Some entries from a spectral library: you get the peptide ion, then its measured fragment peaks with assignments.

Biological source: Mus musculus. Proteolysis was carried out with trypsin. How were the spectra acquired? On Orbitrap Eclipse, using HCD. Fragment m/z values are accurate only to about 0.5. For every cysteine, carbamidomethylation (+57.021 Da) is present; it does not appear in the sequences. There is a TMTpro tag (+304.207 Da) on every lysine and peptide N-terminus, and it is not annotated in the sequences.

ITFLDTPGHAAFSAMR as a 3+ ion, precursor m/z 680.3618
213.14[16.77]
230.19[20.45]
305.24[23.59]
388.30[19.78]
418.41[28.92] [b1]
439.48[20.29]
445.90[31.73] [y8^2]
451.34[100.00]
452.39[24.79]
491.13[18.09]
508.44[14.34]
519.53[27.33] [b2]
522.67[32.94] [y10^2]
523.83[20.44]
564.90[43.06]
573.98[21.50]
575.57[88.30] [b8^2]
621.93[27.65] [y12-H2O^2]
644.36[14.83] [b9^2]
648.15[17.48]
665.61[25.02]
666.56[36.66] [b3]
667.67[21.03] [b3 M+1]
682.56[35.19] [y6]
683.61[14.97] [y6 M+1]
711.08[19.39]
732.28[22.03]
753.61[35.57] [y7]
758.39[17.59]
767.51[36.38]
768.17[19.28]
851.81[15.20]
865.73[45.31]
877.76[37.11]
894.72[30.59] [b5]
895.64[28.95]
942.60[15.37]
995.75[16.37] [b6]
1044.58[30.38] [y10]
1045.61[17.95] [y10 M+1]
Reliability: 0.99

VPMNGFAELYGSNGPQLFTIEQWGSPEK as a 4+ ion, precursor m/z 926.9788
201.12[10.86]
339.45[50.63] [y3^2]
376.39[9.66] [a1]
402.30[47.61]
403.16[18.16]
404.39[72.46] [b1]
405.42[19.87] [b1 M+1]
451.41[41.87] [y1]
452.89[14.03]
461.97[15.17]
475.94[65.58] [b6^2]
502.39[15.42]
511.57[61.08] [b7^2]
567.44[11.77]
575.99[23.22] [b8^2]
580.42[16.96] [y2]
632.43[28.32] [b3]
677.42[96.73] [y3]
678.61[26.44] [y3 M+1]
746.98[8.58]
747.83[12.68]
764.50[23.78] [y4]
765.12[8.57]
793.33[9.25]
803.70[75.63] [b5]
805.40[8.51]
811.45[12.43]
821.75[100.00] [y5]
829.45[11.08]
950.68[25.90] [b6]
951.75[13.28] [b6 M+1]
1007.74[29.17] [y6]
1021.70[12.36] [b7]
1022.49[9.47]
1135.83[8.89] [y7]
1150.81[39.26] [b8]
1151.80[12.17] [b8 M+1]
1263.89[23.75] [b9]
1264.90[27.56] [y8]
1265.91[8.50] [y8 M+1]
Reliability: 0.99

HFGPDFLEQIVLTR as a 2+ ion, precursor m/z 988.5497
213.26[21.37]
230.18[48.43]
233.14[29.63]
255.16[18.17]
282.91[21.23]
304.42[21.49]
305.36[63.64]
340.29[17.45]
388.44[18.04]
408.32[17.70]
414.46[43.88] [a1]
418.33[65.44]
442.28[97.96] [b1]
451.53[52.19]
453.09[28.64]
488.12[20.76]
489.46[32.75]
503.39[33.25]
517.55[28.95]
589.51[37.70] [b2]
597.86[17.74]
602.31[18.76]
603.99[17.48]
624.67[33.80] [b8^2]
677.42[18.97]
682.17[22.07]
688.54[60.72] [b9^2]
694.87[22.20] [y12^2]
703.49[17.79]
729.57[26.41] [y6]
786.51[17.73]
858.72[18.07] [y7 or b5]
878.65[24.39]
960.92[19.03]
979.41[26.41]
1004.83[31.41]
1061.60[18.94]
1105.51[18.98]
1118.88[86.19] [y9]
1388.02[100.00] [y12]
Reliability: 0.99